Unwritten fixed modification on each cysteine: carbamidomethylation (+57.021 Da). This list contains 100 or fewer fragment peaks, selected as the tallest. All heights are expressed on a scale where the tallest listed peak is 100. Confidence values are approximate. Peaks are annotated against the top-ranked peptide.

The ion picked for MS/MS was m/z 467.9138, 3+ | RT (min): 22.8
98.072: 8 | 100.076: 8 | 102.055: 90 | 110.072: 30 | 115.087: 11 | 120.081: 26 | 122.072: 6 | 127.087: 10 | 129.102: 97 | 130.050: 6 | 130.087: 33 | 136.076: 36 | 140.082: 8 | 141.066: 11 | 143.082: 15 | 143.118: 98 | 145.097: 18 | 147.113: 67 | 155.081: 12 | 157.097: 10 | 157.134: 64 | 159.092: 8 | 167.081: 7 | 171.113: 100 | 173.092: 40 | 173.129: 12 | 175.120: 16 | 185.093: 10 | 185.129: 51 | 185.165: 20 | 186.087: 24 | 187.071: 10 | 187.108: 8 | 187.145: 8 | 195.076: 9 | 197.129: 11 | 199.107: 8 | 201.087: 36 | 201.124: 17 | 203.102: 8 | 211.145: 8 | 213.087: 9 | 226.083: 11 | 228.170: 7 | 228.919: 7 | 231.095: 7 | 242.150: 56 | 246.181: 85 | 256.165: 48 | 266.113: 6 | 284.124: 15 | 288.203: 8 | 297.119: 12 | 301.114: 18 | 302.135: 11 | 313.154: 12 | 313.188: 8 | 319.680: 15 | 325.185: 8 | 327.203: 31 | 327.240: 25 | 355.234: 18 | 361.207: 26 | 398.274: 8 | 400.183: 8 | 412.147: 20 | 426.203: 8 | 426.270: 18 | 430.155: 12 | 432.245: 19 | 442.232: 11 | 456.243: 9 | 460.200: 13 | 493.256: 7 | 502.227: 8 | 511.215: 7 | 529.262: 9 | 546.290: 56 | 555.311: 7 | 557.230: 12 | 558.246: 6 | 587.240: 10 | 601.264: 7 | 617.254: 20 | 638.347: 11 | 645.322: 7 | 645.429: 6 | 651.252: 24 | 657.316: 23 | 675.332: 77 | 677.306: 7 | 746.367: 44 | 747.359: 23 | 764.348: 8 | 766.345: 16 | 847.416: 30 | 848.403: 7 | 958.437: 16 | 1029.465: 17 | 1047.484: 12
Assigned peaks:
102.055	immonium E
129.102	y1-H2O
130.087	y1-NH3
143.118	a2
147.113	y1
171.113	b2
228.170	y2-H2O
242.150	b3
246.181	y2
256.165	internal AAL
284.124	internal AET-H2O
301.114	internal NAD
302.135	internal AET
327.203	internal AALA
327.240	a4
355.234	b4
361.207	y3
398.274	a5
400.183	internal NADV
426.270	b5
430.155	internal ENAD
432.245	y4
529.262	y5-NH3
546.290	y5
555.311	b6
638.347	b7-H2O
657.316	y6-H2O
675.332	y6
746.367	y7
847.416	y8
Possible peptides:
  VAALAETAENADVK (prob. 99%)
Elemental formula: C59H100N16O23 | Calculated mass: 1400.7147 Da | Cleavages seen: 12 of 13 | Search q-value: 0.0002 | Source protein: Pyruvate:ferredoxin oxidoreductase (nifJ, B0MBA7) | Location: 899-912 | Protein's organism: Anaerostipes caccae

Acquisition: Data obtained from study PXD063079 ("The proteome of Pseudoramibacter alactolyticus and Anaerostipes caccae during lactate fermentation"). Species in the dataset: Anaerostipes caccae and Pseudoramibacter alactolyticus. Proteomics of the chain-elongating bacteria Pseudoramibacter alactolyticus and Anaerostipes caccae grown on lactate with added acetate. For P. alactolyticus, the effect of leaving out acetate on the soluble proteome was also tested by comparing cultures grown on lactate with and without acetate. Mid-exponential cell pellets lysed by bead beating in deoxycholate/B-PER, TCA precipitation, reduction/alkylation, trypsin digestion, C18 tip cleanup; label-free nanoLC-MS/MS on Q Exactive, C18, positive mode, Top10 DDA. Sample details: material: cells; time: mid-exponential phase. Digestion protease: trypsin. Setup: Q Exactive, HCD.